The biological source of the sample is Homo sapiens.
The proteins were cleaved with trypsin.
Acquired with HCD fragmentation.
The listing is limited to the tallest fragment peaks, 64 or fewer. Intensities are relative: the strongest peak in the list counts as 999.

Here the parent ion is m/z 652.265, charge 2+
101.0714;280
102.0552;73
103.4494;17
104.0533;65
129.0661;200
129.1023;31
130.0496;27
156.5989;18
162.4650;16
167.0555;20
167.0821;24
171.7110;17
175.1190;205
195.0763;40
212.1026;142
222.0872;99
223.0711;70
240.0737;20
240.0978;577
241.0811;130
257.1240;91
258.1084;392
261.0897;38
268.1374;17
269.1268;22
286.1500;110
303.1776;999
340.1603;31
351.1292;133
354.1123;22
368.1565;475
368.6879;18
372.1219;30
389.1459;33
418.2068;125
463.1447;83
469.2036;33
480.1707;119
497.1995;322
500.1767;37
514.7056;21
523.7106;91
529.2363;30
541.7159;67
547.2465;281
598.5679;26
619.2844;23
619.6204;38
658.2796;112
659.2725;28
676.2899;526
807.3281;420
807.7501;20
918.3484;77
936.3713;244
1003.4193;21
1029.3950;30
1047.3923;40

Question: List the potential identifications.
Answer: (-17.03)-QQQEMEEDQR
Match confidence: near certain, 99%

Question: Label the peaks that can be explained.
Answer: 175.1190 -> y(1), 303.1776 -> y(2), 418.2068 -> y(3), 547.2465 -> y(4), 676.2899 -> y(5), 807.3281 -> y(6), 936.3713 -> y(7), 240.0978 -> b(2), 368.1565 -> b(3), 497.1995 -> b(4), 286.1500 -> y(2)-NH3, 529.2363 -> y(4)-H2O, 658.2796 -> y(5)-H2O, 523.7106 -> y(8)-H2O^2, 222.0872 -> b(2)-H2O, 223.0711 -> b(2)-NH3, 351.1292 -> b(3)-NH3, 480.1707 -> b(4)-NH3, 212.1026 -> a(2), 340.1603 -> a(3), 469.2036 -> a(4), 257.1240 -> int QQ, 258.1084 -> int QE, 261.0897 -> int EM, 389.1459 -> int QEM, 101.0714 -> imm Q, 102.0552 -> imm E, 104.0533 -> imm M

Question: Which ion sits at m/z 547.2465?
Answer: What appears at m/z 547.2465 is y(4), namely the last 4 residues (EDQR), charge 1+.